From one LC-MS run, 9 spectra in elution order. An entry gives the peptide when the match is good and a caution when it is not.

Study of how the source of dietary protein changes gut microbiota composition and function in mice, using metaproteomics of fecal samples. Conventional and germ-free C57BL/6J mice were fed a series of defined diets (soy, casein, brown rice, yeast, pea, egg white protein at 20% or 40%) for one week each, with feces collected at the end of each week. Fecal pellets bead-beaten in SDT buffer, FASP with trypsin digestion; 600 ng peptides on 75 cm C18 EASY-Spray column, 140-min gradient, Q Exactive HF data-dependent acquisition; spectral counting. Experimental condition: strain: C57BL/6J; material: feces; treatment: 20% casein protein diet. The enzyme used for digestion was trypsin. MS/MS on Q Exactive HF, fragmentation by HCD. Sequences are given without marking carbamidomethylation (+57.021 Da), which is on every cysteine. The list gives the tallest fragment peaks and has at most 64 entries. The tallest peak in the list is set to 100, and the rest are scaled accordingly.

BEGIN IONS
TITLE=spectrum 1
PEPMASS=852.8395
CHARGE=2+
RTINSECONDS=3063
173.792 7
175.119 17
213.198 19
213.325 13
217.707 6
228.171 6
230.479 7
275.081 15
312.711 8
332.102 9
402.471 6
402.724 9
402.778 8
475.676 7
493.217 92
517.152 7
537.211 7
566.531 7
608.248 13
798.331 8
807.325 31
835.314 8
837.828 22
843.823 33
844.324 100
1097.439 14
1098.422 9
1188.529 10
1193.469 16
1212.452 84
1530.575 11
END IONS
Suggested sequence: no reliable match

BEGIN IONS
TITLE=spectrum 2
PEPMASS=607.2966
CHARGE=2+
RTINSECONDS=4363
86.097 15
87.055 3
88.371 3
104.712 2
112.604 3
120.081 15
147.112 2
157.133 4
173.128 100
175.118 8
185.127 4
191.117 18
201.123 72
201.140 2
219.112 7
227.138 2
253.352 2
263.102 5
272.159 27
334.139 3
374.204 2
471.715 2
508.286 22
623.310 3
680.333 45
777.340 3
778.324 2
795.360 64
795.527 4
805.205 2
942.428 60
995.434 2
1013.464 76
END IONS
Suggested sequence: SLAFDGDSFVR
Match confidence: near certain
Chemical formula: C54H80N14O18
Calculated mass: 1212.5775 Da
Fragment annotation:
175.12 y1
508.29 y4
623.31 y5
680.33 y6
795.36 y7
942.43 y8
471.72 y8^2+
1013.46 y9
201.12 b2
272.16 b3
173.13 a2
157.13 internal LA-CO
185.13 internal LA
191.12 internal AF-CO
219.11 internal AF
263.10 internal FD
334.14 internal AFD
86.10 imm L/I
120.08 imm F

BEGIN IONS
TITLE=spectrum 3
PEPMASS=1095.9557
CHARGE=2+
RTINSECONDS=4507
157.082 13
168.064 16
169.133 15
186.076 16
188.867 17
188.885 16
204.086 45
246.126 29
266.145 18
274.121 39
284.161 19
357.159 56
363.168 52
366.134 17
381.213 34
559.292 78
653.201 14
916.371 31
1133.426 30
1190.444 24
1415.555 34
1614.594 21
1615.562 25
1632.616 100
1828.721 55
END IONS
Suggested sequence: APGSSLGCGEGCGPQGCPVCLA
Match confidence: very likely
Chemical formula: C86H139N27O32S4
Calculated mass: 2189.8962 Da
Fragment annotation:
363.17 y3
559.29 y5
916.37 b10
1133.43 b12
1190.44 b13
1415.56 b15
1632.62 b17
1828.72 b19
1614.59 b17-H2O
1615.56 b17-NH3
246.13 internal CL-CO
274.12 internal CL
357.16 internal CPV

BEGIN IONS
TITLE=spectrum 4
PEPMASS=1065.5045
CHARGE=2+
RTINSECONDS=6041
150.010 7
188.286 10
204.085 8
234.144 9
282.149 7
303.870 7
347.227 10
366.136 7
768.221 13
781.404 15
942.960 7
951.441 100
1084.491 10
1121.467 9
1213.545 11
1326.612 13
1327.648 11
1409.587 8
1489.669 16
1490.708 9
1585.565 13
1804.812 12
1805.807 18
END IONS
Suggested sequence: DLPPSMYLETSDGTEFISK
Match confidence: very likely
Chemical formula: C94H144N20O34S
Calculated mass: 2128.9875 Da
Fragment annotation:
234.14 y2
347.23 y3
781.40 y7
1213.55 y11
1804.81 y16
951.44 y17^2+
1805.81 y16 iso1

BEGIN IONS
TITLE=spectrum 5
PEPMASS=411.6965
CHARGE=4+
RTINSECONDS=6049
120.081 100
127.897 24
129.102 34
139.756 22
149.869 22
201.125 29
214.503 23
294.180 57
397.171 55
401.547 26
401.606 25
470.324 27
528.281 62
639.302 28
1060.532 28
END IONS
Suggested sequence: TSCHAHVPPESFFK
Match confidence: toss-up
Fragment annotation:
294.18 y2
528.28 y4
397.17 b7^2+
129.10 y1-H2O
639.30 y5-H2O
120.08 imm F

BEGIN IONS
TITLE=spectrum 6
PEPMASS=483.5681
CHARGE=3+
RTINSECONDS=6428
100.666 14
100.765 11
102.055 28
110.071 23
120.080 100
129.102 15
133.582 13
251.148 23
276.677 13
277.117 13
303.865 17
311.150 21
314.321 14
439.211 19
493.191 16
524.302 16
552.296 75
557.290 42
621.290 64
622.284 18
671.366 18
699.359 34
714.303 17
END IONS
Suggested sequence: HLMGLFEPTEM(ox)K
Match confidence: very likely
Chemical formula: C64H101N15O19S2
Calculated mass: 1447.6840 Da
Fragment annotation:
621.29 y5
311.15 y5^2+
251.15 b2
439.21 b4
552.30 b5
699.36 b6
129.10 y1-H2O
277.12 y2-NH3
557.29 y5-CH4SO
524.30 a5
671.37 a6
102.06 imm E
110.07 imm H
120.08 imm F

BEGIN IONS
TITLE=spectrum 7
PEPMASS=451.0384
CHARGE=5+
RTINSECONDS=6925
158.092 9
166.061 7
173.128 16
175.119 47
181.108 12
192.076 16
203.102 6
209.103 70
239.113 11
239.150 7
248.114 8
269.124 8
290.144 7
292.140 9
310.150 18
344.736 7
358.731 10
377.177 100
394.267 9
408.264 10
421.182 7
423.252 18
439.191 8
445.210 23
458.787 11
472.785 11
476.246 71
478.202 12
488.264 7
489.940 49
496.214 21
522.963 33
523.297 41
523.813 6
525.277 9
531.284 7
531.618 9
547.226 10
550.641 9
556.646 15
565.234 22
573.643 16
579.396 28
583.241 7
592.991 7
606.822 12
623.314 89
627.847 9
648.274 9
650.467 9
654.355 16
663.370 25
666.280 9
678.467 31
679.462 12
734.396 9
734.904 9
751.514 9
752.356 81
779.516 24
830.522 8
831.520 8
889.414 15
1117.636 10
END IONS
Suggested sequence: AHTEGSTVVRPLLHEFVSDR at M+1
Match confidence: near certain
Chemical formula: C98H156N30O31
Calculated mass: 2249.1553 Da
Fragment annotation:
175.12 y1
290.14 y2
377.18 y3
476.25 y4
623.31 y5
752.36 y6
889.41 y7
445.21 y7^2+
606.82 y10^2+
489.94 y12^3+
522.96 y13^3+
556.65 y14^3+
209.10 b2
310.15 b3
439.19 b4
496.21 b5
583.24 b6
158.09 y1-NH3
292.14 b3-H2O
421.18 b4-H2O
478.20 b5-H2O
565.23 b6-H2O
666.28 b7-H2O
181.11 a2
239.11 internal HT
523.30 y13^3+ iso1

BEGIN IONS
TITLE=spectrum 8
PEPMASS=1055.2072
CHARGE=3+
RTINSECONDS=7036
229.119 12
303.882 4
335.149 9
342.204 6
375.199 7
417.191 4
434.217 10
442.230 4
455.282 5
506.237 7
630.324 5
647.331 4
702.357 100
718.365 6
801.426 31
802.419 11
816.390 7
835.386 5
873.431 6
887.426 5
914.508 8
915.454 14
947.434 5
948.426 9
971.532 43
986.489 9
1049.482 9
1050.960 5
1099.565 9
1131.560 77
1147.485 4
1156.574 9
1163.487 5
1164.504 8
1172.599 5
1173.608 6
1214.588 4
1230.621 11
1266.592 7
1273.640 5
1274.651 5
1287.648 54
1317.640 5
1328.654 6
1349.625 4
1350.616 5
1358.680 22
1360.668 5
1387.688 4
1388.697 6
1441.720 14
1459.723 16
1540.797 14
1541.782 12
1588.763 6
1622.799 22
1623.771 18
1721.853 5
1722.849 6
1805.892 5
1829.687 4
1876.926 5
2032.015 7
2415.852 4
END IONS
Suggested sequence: IMKGEADAVALDGGLVYTAGVCGLVPVMAER at M+1
Match confidence: near certain
Chemical formula: C137H228N36O43S3
Calculated mass: 3161.5923 Da
Fragment annotation:
375.20 y3
506.24 y4
702.36 y6
801.43 y7
914.51 y8
971.53 y9
1131.56 y10
1230.62 y11
1287.65 y12
1358.68 y13
1459.72 y14
1622.80 y15
1721.85 y16
630.32 b6
816.39 b8
915.45 b9
986.49 b10
1099.57 b11
1214.59 b12
1328.65 b14
1441.72 b15
1540.80 b16
2032.02 b21
1172.60 b24-H2O^2+
229.12 internal LD
1722.85 y16 iso1

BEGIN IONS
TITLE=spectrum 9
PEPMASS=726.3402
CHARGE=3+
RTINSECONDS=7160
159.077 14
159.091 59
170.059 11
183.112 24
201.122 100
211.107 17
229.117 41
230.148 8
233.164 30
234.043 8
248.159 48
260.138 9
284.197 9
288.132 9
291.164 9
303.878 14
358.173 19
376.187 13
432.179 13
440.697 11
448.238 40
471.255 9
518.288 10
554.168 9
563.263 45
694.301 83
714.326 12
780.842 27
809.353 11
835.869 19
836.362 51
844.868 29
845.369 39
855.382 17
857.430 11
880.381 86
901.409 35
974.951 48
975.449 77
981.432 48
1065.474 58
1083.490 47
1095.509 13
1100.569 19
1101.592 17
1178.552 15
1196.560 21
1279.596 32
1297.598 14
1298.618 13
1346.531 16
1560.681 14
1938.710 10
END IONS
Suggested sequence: EVFIQTLDDLTWMDAETK, carrying a sodium ion in place of a proton (+21.982 Da) at an undetermined site
Match confidence: very likely
Fragment annotation:
248.16 y2
448.24 y4
563.26 y5
694.30 y6
880.38 y7
440.70 y7^2+
981.43 y8
1346.53 y11
1560.68 y13
780.84 y13^2+
844.87 y14^2+
901.41 y15^2+
974.95 y16^2+
229.12 b2
376.19 b3
1083.49 b9
1196.56 b10
1297.60 b11
230.15 y2-H2O
432.18 y7-NH3^2+
835.87 y14-H2O^2+
836.36 y14-NH3^2+
211.11 b2-H2O
358.17 b3-H2O
471.26 b4-H2O
1065.47 b9-H2O
1178.55 b10-H2O
1279.60 b11-H2O
201.12 a2
260.14 internal TW-CO
288.13 internal TW
159.09 imm W
845.37 y14^2+ iso1
975.45 y16^2+ iso1